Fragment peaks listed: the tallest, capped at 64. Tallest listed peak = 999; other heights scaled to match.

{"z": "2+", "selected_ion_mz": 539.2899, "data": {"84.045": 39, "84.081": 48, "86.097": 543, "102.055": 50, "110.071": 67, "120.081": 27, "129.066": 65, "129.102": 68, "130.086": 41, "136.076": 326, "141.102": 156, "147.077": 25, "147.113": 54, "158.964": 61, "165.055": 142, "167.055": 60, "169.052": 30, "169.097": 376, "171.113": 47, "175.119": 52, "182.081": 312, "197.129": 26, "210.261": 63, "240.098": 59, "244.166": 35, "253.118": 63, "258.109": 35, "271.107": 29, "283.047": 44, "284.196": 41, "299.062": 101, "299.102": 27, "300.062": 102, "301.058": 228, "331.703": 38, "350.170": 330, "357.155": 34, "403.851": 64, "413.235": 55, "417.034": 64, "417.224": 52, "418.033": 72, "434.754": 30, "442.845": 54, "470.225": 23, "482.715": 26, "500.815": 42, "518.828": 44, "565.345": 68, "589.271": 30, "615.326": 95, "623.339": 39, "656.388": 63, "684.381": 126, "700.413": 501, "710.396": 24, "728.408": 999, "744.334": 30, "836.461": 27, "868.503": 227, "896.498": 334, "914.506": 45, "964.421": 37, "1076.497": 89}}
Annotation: 182.081 = y1, 253.118 = y2, 350.170 = y3, 914.506 = y8, 417.224 = b3, 615.326 = b5, 728.408 = b6, 413.235 = b7++, 896.498 = b8, 710.396 = b6-H2O, 700.413 = a6, 868.503 = a8, 141.102 = int PA-CO, 169.097 = int PA, 565.345 = int PRPTL, 86.097 = imm. L/I, 136.076 = imm. Y
Putative peptide: YPRPTLPAY (secure)
Monoisotopic mass: 1076.5655 Da
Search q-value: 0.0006
Source protein: Ammonia-monooxygenase subunit A (amoA, F4N9Y5)
Peptide ends: one end was not made by the enzyme
Stretches of unproven order: P2-R3, P4-T5

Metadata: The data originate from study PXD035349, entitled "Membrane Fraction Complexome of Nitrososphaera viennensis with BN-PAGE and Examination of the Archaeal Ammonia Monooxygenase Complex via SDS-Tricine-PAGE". Material from Nitrososphaera viennensis EN76 was analysed. Recorded for this sample: strain: EN76; material: membrane fraction; medium: freshwater medium with ammonium chloride and pyruvate; setting: continuous bioreactor culture; extract: n-dodecyl-beta-D-maltoside solubilised membrane proteins, gel bands. Proteins were cut into peptides with trypsin. The instrument in this experiment was Q Exactive HF. Fragments with a clear isotope pattern were recalculated as singly charged ions.